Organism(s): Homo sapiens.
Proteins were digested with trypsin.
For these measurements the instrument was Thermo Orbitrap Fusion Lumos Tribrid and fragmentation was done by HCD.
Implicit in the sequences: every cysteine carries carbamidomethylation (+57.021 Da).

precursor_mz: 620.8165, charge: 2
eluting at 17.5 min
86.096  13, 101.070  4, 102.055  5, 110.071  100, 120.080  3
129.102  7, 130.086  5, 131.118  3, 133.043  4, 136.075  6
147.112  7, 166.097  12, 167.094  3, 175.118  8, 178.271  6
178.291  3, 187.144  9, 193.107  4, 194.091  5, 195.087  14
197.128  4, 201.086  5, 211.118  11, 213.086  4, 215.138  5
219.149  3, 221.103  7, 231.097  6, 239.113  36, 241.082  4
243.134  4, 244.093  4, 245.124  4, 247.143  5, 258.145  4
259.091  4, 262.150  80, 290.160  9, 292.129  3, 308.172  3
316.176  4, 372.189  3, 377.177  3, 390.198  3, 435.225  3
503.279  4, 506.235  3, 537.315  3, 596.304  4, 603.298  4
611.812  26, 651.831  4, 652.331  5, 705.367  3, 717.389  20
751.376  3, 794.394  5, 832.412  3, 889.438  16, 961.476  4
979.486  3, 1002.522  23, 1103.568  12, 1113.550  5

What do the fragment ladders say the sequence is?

The 2+ precursor at m/z 620.8165 corresponds to a neutral mass of 1239.618 Da.

Reading the y ions from the C-terminus, with water plus a proton (19.018) as the start:
y1 175.118: +156.100 = R
y2 262.150: +87.032 = S
y3 377.177: +115.027 = D
y ion 717.389: +340.212 = residues not identified by this step
y ion 832.412: +115.023 = D
y ion 889.438: +57.026 = G
y ion 1002.522: +113.084 = L/I
y ion 1103.568: +101.046 = T
The gap from the last y ion to the whole peptide (MH+) is 137.06, which corresponds to H

From the N-terminus, the b series, with one proton (1.007) as its origin:
b2 239.113: +238.106 = a gap (could be H + T, in either order)
b ion 751.376: +512.263 = residues not identified by this step
b ion 979.486: +228.110 = a gap (could be D + L/I, or E + V, or M + P, in either order)
From: last b ion; to: whole peptide (MH+ - H2O); difference: 243.13 = a gap (could be D + K, or R + S, in either order)

From b 751.376, y 717.389 and the neutral mass: 227.13 = a gap (could be A + R, or L/I + N, or Q + V, in either order)
From b 751.376, y 377.177 and the neutral mass: 113.08 = L/I

So far the sequence reads HTLGD<gap 227.13>LDSR, with masses in place of the unread parts. Each L may be isoleucine.

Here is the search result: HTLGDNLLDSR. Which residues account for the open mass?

227.13 Da is NL, whose residues add up to 227.127.
Whole peptide: calculated 1239.621 Da, measured 1239.618.

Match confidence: 99%
Assignments:
mz,ion
175.118,y1 +R
262.150,y2 +S
377.177,y3 +D
717.389,y6 +NLL
832.412,y7 +D
889.438,y8 +G
1002.522,y9 +L
1103.568,y10 +T
239.113,b2 +HT
751.376,b7
979.486,b9 +LD
245.124,y2-NH3
221.103,b2-H2O
506.235,b5-H2O
961.476,b9-H2O
211.118,a2
611.812,precursor-H2O 2+
187.144,TL-CO internal
197.128,TL-H2O internal
215.138,TL internal
86.096,L/I immonium
110.071,H immonium